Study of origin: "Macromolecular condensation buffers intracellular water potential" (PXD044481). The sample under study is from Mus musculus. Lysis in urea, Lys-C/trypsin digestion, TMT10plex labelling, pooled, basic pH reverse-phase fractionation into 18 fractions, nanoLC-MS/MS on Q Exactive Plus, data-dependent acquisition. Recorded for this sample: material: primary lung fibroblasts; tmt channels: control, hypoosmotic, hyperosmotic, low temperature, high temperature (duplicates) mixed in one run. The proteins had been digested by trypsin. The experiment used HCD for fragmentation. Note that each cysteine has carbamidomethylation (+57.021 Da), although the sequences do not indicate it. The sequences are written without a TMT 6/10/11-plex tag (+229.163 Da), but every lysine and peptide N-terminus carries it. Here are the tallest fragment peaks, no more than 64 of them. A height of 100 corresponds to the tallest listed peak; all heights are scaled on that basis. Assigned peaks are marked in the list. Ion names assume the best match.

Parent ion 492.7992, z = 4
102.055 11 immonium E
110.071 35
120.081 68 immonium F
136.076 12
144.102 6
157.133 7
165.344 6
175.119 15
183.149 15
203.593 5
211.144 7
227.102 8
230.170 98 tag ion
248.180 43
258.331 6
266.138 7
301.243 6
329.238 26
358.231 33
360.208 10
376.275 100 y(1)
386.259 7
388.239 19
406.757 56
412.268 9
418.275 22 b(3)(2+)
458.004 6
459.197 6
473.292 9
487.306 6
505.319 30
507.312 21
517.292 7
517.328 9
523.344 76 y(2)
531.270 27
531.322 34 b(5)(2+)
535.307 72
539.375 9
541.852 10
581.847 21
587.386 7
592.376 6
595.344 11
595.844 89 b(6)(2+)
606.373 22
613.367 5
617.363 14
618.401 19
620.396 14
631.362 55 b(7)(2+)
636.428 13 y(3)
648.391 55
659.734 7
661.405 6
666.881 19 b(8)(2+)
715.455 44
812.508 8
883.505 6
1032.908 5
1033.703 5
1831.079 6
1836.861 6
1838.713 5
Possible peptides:
#1 FKTPEEAALFK | 99%
Molecular formula: C85[13C]12H153N16[15N]3O23
Bond coverage: 7 of 10
Taxon: Mus musculus
Measured neutral mass: 1967.168 Da
Residues whose order the peaks leave open: F1-T3, P4-E5